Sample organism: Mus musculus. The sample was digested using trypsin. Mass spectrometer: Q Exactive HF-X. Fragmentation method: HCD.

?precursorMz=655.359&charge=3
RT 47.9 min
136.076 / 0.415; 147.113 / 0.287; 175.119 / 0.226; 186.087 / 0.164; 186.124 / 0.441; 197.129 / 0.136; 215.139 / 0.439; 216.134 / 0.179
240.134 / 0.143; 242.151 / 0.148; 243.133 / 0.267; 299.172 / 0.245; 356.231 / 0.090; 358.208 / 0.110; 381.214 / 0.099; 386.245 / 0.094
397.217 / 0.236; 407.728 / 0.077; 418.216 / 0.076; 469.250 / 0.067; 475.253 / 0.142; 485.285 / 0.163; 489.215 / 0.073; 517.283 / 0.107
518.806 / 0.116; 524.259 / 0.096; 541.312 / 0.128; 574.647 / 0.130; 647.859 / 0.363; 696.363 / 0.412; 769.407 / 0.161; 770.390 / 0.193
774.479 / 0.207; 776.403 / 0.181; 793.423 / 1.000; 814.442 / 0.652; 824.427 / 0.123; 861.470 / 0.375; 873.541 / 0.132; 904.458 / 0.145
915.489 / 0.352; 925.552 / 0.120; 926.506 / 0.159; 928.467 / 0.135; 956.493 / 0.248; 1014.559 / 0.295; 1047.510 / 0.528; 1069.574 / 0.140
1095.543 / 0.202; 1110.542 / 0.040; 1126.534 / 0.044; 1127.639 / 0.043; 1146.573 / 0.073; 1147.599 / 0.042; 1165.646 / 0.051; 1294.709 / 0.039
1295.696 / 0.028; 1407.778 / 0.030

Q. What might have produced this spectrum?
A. LEGKELEEYVEKEKLK (99%)

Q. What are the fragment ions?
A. 136.076 is Y immonium, 147.113 is y1, 215.139 is a2, 243.133 is b2, 518.806 is y8^2, 574.647 is y14^3, 647.859 is y10^2, 774.479 is y6, 861.470 is y14^2, 873.541 is y7, 928.467 is b8, 1165.646 is y9, 1294.709 is y10, 1407.778 is y11